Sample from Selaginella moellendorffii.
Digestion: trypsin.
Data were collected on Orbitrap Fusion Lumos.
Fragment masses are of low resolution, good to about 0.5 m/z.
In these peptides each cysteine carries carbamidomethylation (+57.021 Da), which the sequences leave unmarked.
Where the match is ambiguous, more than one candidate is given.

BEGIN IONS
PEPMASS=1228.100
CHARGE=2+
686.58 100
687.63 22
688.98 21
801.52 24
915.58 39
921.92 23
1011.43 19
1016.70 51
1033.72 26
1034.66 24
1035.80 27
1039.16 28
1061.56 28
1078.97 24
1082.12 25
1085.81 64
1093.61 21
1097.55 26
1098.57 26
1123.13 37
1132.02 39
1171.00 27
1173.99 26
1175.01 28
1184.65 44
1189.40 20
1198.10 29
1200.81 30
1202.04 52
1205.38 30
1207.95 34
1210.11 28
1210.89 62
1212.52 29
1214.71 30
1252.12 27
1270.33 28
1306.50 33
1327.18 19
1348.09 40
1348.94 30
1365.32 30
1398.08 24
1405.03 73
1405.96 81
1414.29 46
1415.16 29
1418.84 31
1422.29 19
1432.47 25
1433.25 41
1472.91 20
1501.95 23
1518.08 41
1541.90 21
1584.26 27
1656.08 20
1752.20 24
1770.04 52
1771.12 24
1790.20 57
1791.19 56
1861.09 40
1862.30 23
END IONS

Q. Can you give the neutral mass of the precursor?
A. 2454.185 Da, found by subtracting 1.00728 from the m/z and multiplying the difference by 2.

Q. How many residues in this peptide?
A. 23 residues.

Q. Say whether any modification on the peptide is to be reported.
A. No, nothing to report.

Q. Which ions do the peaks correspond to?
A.
y(6) 686.58
y(7) 801.52
y(8) 915.58
y(10) 1085.81
y(11) 1200.81
y(12) 1348.09
y(13) 1405.03
y(14) 1518.08
y(17) 1790.20
y(18) 1861.09
b(17) 1770.04
b(10)-H2O 1033.72
y(6) iso1 687.63
y(12) iso1 1348.94
b(17) iso1 1771.12
y(17) iso1 1791.19

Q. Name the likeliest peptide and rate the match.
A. FNYGLAGSQLGFDGINDPDIVSR (firm, 99%)

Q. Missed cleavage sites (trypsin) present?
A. Zero.

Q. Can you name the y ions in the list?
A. y6, y7, y8, y10, y11, y12, y13, y14, y17 and y18.

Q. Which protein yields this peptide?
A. Chitin-binding type-1 domain-containing protein (SELMODRAFT_443112, D8RYP3), residues 191 to 213 (not unique: other genes encoding it, 1).